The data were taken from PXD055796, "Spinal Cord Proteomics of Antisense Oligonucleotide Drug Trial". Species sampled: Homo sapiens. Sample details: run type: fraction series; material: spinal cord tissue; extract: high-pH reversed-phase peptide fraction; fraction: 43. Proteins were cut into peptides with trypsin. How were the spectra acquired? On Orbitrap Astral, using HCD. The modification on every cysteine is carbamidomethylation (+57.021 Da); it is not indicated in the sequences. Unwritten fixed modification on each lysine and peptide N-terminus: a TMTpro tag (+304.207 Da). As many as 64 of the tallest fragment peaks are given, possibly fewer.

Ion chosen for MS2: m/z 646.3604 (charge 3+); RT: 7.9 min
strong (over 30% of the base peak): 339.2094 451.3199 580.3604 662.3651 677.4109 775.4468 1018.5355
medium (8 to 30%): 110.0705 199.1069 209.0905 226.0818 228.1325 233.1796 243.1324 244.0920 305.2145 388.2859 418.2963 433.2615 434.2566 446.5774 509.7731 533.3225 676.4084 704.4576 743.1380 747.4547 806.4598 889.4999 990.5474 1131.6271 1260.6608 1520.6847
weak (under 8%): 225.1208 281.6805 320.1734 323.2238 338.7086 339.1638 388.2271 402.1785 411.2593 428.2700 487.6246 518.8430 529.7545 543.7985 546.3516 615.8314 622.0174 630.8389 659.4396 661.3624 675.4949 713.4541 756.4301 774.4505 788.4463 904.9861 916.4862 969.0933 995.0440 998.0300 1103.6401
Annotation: 451.3199 y1 | 580.3604 y2 | 677.4109 y3 | 339.2094 y3²⁺ | 806.4598 y4 | 434.2566 b1 | 533.3225 b2 | 662.3651 b3 | 775.4468 b4 | 889.4999 b5 | 1018.5355 b6 | 1131.6271 b7 | 1260.6608 b8 | 281.6805 y2-H2O²⁺ | 788.4463 y4-H2O | 747.4547 a4 | 225.1208 EL-H2O internal | 226.0818 NE-H2O internal | 228.1325 LN internal | 243.1324 EL internal | 244.0920 NE internal | 305.2145 tag ion
Ranking:
- EVELNELEPEK | confident
Monoisotopic mass: 1936.0650 Da
Precursor mass error: -2.9 ppm
Intensity explained: 67%
Bonds covered: 10 of 10
Organism: Homo sapiens